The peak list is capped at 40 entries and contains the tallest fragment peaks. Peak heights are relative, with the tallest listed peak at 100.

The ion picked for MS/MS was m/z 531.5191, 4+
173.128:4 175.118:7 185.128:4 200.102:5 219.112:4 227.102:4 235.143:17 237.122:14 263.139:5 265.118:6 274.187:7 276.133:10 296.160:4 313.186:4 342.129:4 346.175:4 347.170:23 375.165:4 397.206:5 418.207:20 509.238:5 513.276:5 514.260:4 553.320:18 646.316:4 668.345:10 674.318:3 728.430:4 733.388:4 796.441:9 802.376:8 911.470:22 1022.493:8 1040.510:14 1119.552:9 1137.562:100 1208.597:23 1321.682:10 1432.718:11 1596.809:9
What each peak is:
| m/z | ion |
|---|---|
| 1137.562 | y9+ |
| 1208.597 | y10+ |
| 911.470 | y7+ |
| 553.320 | y4+ |
| 235.143 | a2+ |
| 1040.510 | y8+ |
| 237.122 | TY-CO internal |
| 1432.718 | y12-NH3+ |
| 1321.682 | y11+ |
| 276.133 | FQ internal |
| 668.345 | y5+ |
| 796.441 | y6+ |
| 1596.809 | y13+ |
| 1119.552 | y9-H2O+ |
| 1022.493 | y8-H2O+ |
| 802.376 | b6+ |
| 175.118 | y1+ |
| 265.118 | TY internal |
| 263.139 | b2+ |
| 509.238 | b4-H2O+ |
| 313.186 | QLA internal |
| 346.175 | b3-H2O+ |
| 227.102 | PE internal |
| 185.128 | LA internal |
| 342.129 | PED internal |
| 674.318 | b5+ |
Rank 1: YVTYFQLAPEDKDHQLR [firm, 99%]
Modified residues: none; Chemical formula: C97H143N25O29; Theoretical neutral mass: 2122.0484 Da; Precursor mass error: -0.5 ppm; Cleavages seen: 12 of 16; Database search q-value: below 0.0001; Species: Sordaria macrospora; Order taken from the database: Y1-V2, T3-Y4, H14-L16

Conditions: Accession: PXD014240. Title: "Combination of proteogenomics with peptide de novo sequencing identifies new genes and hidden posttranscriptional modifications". Sample species: Sordaria macrospora. Mycelium ground in liquid nitrogen, buffer extraction, ethanol precipitation, trypsin or GluC digestion; fractionated peptides on Ultimate 3000 nanoLC with Q Exactive HF, or unfractionated on Orbitrap Fusion Lumos for label-free quantification and PRM; PEAKS searches. Experimental condition: strain: R19027 (wild type); genotype: wild type; genome: PRJNA391581; material: mycelium; time: 7 days; medium: BMM liquid medium; method: trypsin digestion, pH 8. Proteolysis was carried out with trypsin.